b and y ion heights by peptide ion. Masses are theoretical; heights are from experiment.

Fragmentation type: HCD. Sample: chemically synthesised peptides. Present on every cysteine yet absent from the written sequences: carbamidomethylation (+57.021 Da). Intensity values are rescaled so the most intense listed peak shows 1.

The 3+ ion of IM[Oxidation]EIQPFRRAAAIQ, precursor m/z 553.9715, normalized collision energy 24
147.076 0.065 <y1>
261.127 0.087 <b2>
390.169 0.043 <b3>
515.301 0.043 <y9++>
516.271 0.087 <b8++>
579.331 0.065 <y10++>
635.873 0.152 <y11++>
700.394 1.000 <y12++>
757.419 0.174 <b13++>
773.912 0.652 <y13++>

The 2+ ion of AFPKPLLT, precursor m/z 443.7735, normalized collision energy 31
120.066 0.550 <y1>
219.113 0.250 <b2>
233.150 0.180 <y2>
334.721 0.380 <y6++>
346.234 0.020 <y3>
443.286 1.000 <y4>
571.381 0.160 <y5>
654.397 0.090 <b6>
668.434 0.680 <y6>
767.481 0.020 <b7>

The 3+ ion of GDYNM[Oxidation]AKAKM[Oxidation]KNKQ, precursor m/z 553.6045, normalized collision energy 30
147.076 0.453 <y1>
173.056 0.305 <b2>
275.171 0.084 <y2>
336.119 0.074 <b3>
396.723 0.126 <y6++>
432.242 0.200 <y7++>
531.808 0.347 <y9++>
605.326 0.326 <y10++>
662.347 1.000 <y11++>
664.345 0.126 <y5>
743.879 0.748 <y12++>
756.869 0.295 <b13++>

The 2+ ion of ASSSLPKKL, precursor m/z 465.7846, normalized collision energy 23
132.102 0.130 <y1>
159.076 0.390 <b2>
246.108 0.030 <b3>
260.197 0.200 <y2>
333.140 0.060 <b4>
343.234 0.050 <y6++>
386.750 0.910 <y7++>
388.292 0.040 <y3>
400.237 0.110 <b8++>
430.266 0.760 <y8++>
446.225 0.100 <b5>
485.345 1.000 <y4>
598.429 0.180 <y5>
671.372 0.020 <b7>
685.461 0.300 <y6>
772.493 0.590 <y7>
799.467 0.140 <b8>
859.525 0.080 <y8>

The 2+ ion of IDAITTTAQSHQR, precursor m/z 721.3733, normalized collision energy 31
175.119 0.070 <y1>
229.118 0.360 <b2>
300.155 0.880 <b3>
303.178 0.080 <y2>
413.239 0.060 <b4>
414.210 0.020 <y7++>
440.236 0.080 <y3>
464.733 0.060 <y8++>
514.287 0.040 <b5>
515.257 0.200 <y9++>
527.268 0.170 <y4>
571.799 0.090 <y10++>
607.318 0.150 <y11++>
655.327 0.180 <y5>
664.831 0.090 <y12++>
726.364 0.290 <y6>
827.412 0.380 <y7>
928.460 0.500 <y8>
1029.507 1.000 <y9>
1142.591 0.100 <y10>
1213.628 0.060 <y11>
1267.628 0.010 <b12>
1328.655 0.020 <y12>

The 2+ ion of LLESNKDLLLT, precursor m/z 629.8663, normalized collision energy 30
120.066 0.420 <y1>
227.175 0.640 <b2>
233.150 0.520 <y2>
356.218 0.100 <b3>
400.711 0.080 <b7++>
457.253 0.180 <b8++>
513.795 0.100 <b9++>
685.388 0.080 <b6>
800.415 0.500 <b7>
903.515 0.070 <y8>
913.499 0.940 <b8>
1026.583 1.000 <b9>
1032.557 0.170 <y9>
1139.667 0.060 <b10>

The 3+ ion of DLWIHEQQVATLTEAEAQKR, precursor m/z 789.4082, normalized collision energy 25
415.198 0.400 <b3>
525.754 0.200 <b8++>
702.389 0.400 <y6>
831.432 0.200 <y7>
851.442 0.400 <y15++>
868.436 0.600 <b15++>
919.971 1.000 <y16++>
932.480 0.400 <y8>
976.513 0.200 <y17++>
1096.553 0.200 <b19++>